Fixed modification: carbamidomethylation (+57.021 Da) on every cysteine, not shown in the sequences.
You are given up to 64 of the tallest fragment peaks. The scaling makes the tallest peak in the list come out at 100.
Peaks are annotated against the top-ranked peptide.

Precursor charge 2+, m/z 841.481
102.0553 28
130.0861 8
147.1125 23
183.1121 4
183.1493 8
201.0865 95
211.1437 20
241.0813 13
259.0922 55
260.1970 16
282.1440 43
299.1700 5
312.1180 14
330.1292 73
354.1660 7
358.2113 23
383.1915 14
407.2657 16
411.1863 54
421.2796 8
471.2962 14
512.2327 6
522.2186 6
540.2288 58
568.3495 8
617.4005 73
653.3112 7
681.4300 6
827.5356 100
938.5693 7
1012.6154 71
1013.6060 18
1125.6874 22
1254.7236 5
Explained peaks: {"102.0553": "Imm-E", "130.0861": "y1-NH3", "147.1125": "y1", "183.1493": "int(PL-CO)", "201.0865": "int(AE)", "211.1437": "int(PL)", "241.0813": "int(EE-H2O)", "259.0922": "int(EE)", "260.1970": "y2", "282.1440": "b3-NH3", "299.1700": "b3", "312.1180": "int(AEE-H2O)", "330.1292": "int(AEE)", "358.2113": "int(PLF)", "407.2657": "y3", "411.1863": "b4-NH3", "421.2796": "int(PLPL)", "471.2962": "int(LPLF)", "540.2288": "b5-NH3", "568.3495": "int(PLPLF)", "617.4005": "y5", "653.3112": "b6-NH3", "681.4300": "int(PLPLFI)", "827.5356": "y7", "938.5693": "y8-NH3", "1012.6154": "y9", "1125.6874": "y10"}
Leading candidate: QVAEELGQPLPLFIK
Conf.: very strong
Not ruled out: none
Mods: none
Elemental formula: C79H128N18O22
Theoretical neutral mass: 1680.9451 Da
Intensity explained: 94%
Bonds covered: 8 of 14
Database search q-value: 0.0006
Measured neutral mass: 1680.947 Da
Stretches of unproven order: Q1-A3, G7-Q8, P9-L10, P11-L12

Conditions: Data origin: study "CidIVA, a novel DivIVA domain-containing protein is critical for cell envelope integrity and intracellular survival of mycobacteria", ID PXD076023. The sample: organism: Mycobacterium smegmatis; material: cell lysate immunoprecipitate; treatment: anti-FLAG pull-down; time: 12 h growth. Cleavage enzyme: trypsin. Acquired on orbitrap with HCD.